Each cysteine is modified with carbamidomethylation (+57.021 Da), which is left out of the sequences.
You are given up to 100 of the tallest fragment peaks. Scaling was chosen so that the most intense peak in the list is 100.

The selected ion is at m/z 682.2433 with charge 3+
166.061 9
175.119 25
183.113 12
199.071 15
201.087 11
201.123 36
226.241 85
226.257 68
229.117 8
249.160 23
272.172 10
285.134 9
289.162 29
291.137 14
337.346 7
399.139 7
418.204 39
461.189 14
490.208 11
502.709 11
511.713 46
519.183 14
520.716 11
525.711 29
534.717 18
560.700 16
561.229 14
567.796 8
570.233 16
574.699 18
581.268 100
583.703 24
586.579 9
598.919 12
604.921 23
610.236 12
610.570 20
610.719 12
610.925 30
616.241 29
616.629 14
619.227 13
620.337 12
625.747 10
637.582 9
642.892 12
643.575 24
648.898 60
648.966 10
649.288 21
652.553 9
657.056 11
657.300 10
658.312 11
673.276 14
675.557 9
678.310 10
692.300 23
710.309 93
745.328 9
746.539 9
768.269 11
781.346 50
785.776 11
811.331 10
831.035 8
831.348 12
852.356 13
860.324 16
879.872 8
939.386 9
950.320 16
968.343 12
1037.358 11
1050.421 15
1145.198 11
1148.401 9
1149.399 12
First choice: EVARDS(ph)DDS(ph)EAEYENR
Conf.: near certain
Other contenders: none
PTMs: phosphorylation on S6 and phosphorylation on S9
Formula: C74H115N23O41P2
Precursor error: -0.7 ppm
Share of listed intensity explained: 34%
Bond coverage: 8 of 15
Observed mass: 2043.708 Da
Peaks accounted for: 175.12 is y1; 289.16 is y2; 418.20 is y3; 581.27 is y4; 291.14 is y4^2; 710.31 is y5; 781.35 is y6; 229.12 is b2; 968.34 is b8; 692.30 is y5-H2O; 490.21 is y8-H3PO4^2; 950.32 is b8-H2O; 1037.36 is b9-H3PO4; 519.18 is b9-H3PO4^2; 583.70 is b10-H3PO4^2; 619.23 is b11-H3PO4^2; 201.12 is a2

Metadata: The origin of the sample is Arabidopsis thaliana. Sample conditions: strain: Col-0; genotype: wild type; material: root; treatment: abscisic acid (ABA); dose: 50 µM; time: 0 min; extract: phosphopeptide enrichment (HAMMOC). The proteins had been digested by trypsin. Acquisition details: instrument Q Exactive, fragmentation HCD.